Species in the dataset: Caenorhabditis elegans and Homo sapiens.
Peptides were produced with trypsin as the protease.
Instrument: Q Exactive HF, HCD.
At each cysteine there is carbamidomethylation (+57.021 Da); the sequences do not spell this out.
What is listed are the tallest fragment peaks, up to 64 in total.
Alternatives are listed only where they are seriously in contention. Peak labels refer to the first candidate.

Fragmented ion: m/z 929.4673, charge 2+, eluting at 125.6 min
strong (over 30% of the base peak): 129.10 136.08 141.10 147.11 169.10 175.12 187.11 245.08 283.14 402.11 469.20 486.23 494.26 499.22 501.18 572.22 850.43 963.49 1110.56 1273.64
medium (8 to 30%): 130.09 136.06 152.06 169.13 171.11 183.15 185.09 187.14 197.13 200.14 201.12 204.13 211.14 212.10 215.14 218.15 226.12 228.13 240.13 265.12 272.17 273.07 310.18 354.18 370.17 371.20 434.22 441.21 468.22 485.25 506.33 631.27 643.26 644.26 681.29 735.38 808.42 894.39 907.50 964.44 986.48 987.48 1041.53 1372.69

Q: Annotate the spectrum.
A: 147.11 y(1), 218.15 y(2), 434.22 y(4), 735.38 y(7), 850.43 y(8), 963.49 y(9), 1110.56 y(10), 1273.64 y(11), 1372.69 y(12), 187.11 b(2), 486.23 b(6), 129.10 y(1)-H2O, 130.09 y(1)-NH3, 200.14 y(2)-H2O, 201.12 y(2)-NH3, 169.10 b(2)-H2O, 240.13 b(3)-H2O, 354.18 b(5)-H2O, 468.22 b(6)-H2O, 469.20 b(6)-NH3, 136.08 imm(Y)

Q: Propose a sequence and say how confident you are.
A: VSAGGNVYFIDTSLSEAK
Match confidence: confident, 99%

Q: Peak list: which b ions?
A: b2 and b6.

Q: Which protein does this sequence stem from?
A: Eukaryotic translation initiation factor 3 subunit B (eif-3.B, Q9XWI6, Caenorhabditis elegans), residues 533 to 550.

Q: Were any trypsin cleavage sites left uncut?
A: No missed cleavages.